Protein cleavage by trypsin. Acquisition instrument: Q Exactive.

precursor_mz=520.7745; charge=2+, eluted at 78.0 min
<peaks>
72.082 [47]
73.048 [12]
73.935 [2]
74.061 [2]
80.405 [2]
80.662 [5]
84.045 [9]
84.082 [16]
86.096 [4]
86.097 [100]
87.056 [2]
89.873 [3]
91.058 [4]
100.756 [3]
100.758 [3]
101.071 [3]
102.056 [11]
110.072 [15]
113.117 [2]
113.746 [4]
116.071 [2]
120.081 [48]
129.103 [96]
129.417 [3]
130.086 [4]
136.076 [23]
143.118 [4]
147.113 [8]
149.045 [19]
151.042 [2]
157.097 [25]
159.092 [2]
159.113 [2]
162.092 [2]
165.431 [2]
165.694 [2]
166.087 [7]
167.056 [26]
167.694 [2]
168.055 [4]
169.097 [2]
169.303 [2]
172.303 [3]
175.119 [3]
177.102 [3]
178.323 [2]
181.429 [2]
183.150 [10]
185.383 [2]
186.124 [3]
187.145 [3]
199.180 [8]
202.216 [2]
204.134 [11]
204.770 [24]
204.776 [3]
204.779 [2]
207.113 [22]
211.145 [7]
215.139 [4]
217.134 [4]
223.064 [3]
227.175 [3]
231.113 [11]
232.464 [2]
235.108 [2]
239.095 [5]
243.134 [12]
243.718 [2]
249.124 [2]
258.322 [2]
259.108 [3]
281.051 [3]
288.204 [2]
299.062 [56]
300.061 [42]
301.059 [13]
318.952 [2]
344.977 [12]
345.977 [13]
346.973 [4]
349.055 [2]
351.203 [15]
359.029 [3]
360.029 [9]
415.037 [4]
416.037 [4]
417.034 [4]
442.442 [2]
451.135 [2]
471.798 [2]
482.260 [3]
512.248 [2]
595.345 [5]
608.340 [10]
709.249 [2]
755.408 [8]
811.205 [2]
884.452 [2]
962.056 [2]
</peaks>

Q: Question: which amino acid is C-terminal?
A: That is lysine (K).

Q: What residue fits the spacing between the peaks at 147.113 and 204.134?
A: Between the peaks lies a gap of 57.021, matching glycine (G), for which the residue mass is 57.021.

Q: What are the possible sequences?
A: GVEFGSLFGK [almost certain, 98%]

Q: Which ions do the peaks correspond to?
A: 147.113 y1; 204.134 y2; 351.203 y3; 608.340 y6; 755.408 y7; 884.452 y8; 157.097 b2; 130.086 y1-NH3; 186.124 y2-H2O; 129.103 a2; 72.082 Imm-V; 84.045 Imm-E-H2O; 84.082 Imm-K-NH3; 86.096 Imm-L/I; 102.056 Imm-E; 120.081 Imm-F

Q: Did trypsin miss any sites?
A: Zero.

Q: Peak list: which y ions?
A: y1, y2, y3, y6, y7 and y8.

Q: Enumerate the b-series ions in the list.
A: b2.

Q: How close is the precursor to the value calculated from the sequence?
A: Referenced to the computed m/z of 520.7742, the error is +0.6 ppm.